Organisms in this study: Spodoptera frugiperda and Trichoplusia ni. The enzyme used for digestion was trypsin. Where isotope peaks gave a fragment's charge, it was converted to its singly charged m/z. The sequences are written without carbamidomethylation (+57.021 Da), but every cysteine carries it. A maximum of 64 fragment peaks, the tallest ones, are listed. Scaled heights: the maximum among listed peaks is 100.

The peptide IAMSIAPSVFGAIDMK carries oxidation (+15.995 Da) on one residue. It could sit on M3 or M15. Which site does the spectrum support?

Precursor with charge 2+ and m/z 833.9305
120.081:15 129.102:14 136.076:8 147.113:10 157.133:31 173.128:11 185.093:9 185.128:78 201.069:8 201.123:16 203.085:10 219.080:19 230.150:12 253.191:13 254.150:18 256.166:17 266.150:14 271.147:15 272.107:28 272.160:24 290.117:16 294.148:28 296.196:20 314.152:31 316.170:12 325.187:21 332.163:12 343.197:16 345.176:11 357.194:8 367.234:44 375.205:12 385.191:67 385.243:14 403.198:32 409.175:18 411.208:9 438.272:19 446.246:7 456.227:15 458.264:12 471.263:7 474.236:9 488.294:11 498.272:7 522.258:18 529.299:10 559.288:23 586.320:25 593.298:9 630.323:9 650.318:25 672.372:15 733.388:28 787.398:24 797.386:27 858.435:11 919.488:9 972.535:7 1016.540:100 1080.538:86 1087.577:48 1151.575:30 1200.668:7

The ion evidence from b4 at 403.198, y10 at 1080.538 and y11 at 1151.575 matches a modified M15 and not a modification on M3. Position of the modification: M15. Written out: IAMSIAPSVFGAIDM(+15.99)K.

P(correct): 99%
Fragment assignments: {"120.081": "F immonium", "129.102": "y1-H2O", "147.113": "y1", "157.133": "a2", "185.128": "b2", "230.150": "y2-CH4SO", "254.150": "int(SIA-H2O)", "272.107": "int(AMS-H2O)", "272.160": "int(SIA)", "290.117": "int(AMS)", "294.148": "y2", "314.152": "int(MSI-H2O)", "316.170": "b3", "332.163": "int(MSI)", "345.176": "y3-CH4SO", "375.205": "a4", "385.191": "b4-H2O", "403.198": "b4", "409.175": "y3", "458.264": "y4-CH4SO", "498.272": "b5-H2O", "522.258": "y4", "529.299": "y5-CH4SO", "559.288": "int(PSVFGA)", "586.320": "y6-CH4SO", "593.298": "y5", "650.318": "y6", "733.388": "y7-CH4SO", "797.386": "y7", "919.488": "y9-CH4SO", "1016.540": "y10-CH4SO", "1080.538": "y10", "1087.577": "y11-CH4SO", "1151.575": "y11", "1200.668": "y12-CH4SO"}